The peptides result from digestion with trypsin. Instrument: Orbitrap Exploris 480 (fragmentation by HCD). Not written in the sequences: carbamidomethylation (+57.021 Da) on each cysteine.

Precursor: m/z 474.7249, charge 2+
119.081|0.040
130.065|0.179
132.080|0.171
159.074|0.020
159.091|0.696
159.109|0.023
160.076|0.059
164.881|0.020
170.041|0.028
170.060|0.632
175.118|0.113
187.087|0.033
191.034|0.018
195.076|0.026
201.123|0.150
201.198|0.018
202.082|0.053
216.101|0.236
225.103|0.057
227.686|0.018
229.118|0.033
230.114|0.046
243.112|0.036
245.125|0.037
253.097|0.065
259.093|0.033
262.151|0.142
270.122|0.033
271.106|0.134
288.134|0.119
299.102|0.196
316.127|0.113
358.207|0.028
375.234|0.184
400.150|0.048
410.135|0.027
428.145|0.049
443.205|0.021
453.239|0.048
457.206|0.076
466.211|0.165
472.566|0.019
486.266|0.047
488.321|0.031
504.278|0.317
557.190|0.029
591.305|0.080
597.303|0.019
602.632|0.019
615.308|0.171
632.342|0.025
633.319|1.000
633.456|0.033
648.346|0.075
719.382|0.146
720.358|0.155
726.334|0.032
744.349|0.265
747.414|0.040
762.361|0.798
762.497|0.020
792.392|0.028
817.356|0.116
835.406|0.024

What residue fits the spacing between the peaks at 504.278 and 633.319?
A residue mass of 129.043, that of glutamate (E), matches the observed gap of 129.041.

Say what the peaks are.
175.118 is y1 +R, 262.151 is y2 +S, 375.234 is y3 +L, 504.278 is y4 +E, 633.319 is y5 +E, 762.361 is y6 +E, 316.127 is b2 +WE, 245.125 is y2-17, 358.207 is y3-17, 486.266 is y4-18, 615.308 is y5-18, 744.349 is y6-18, 288.134 is a2, 466.211 is p-17^2+, 201.123 is int. LS, 259.093 is int. EE, 159.091 is imm(W)

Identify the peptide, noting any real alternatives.
1. WEEELSR (0.99)

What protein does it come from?
Intercellular adhesion molecule 3 (ICAM3, P32942), residues 157 to 163.

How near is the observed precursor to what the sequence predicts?
From the calculated m/z, 474.7247, an error of +0.4 ppm follows.

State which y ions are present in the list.
y1, y2, y3, y4, y5 and y6.

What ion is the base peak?
You are looking at y5 at m/z 633.319, which corresponds to the last 5 residues (EELSR), charge 1+.